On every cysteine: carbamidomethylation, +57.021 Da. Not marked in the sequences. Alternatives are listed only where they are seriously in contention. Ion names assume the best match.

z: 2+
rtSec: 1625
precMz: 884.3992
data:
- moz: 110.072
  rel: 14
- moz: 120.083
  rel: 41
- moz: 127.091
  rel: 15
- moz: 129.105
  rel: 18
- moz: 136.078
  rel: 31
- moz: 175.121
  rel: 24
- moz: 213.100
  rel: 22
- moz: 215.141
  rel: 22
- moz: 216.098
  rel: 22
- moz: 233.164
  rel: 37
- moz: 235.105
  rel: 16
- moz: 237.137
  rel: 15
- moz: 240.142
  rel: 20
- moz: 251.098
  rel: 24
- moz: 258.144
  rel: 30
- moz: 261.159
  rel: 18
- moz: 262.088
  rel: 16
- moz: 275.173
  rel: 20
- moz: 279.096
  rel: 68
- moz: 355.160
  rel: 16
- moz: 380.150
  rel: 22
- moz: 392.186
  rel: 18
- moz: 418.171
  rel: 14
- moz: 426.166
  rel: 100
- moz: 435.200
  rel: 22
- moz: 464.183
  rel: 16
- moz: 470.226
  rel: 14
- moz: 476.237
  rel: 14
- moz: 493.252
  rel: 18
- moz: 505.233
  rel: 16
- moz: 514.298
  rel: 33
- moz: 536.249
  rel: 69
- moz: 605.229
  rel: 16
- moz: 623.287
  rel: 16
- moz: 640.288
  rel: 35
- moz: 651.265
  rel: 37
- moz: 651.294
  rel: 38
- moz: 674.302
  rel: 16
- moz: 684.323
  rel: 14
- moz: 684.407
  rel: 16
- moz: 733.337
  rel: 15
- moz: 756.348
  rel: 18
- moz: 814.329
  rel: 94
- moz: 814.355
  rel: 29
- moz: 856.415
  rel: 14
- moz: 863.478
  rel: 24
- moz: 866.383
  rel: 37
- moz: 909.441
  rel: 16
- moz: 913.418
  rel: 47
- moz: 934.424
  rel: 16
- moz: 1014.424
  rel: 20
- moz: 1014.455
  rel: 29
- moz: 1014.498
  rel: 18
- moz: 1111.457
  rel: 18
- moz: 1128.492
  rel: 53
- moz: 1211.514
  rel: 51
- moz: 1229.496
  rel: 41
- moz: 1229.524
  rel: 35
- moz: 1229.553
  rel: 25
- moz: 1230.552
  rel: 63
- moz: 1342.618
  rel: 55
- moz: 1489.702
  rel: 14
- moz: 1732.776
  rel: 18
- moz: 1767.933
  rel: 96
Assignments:
275.173  y2 +QK
435.200  y3 +C
536.249  y4 +T
651.265  y5 +D
814.329  y6 +Y
913.418  y7 +V
1014.455  y8 +T
1128.492  y9 +N
1229.553  y10 +T
1342.618  y11 +L
1489.702  y12 +F
279.096  b2 +YD
426.166  b3 +F
640.288  b5 +LT
258.144  y2-NH3
418.171  y3-NH3
1111.457  y9-NH3
1211.514  y10-H2O
251.098  a2
216.098  internal TN
233.164  internal FL-CO
261.159  internal FL
120.083  immonium F
136.078  immonium Y
Potential peptides:
1. YDFLTNTVYDTCQK | 0.99
Intensity explained: 51%
Bond coverage: 11 of 13
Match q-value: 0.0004

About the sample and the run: Organism(s): Taenia hydatigena. Digestion: trypsin. Data acquired on TripleTOF 5600.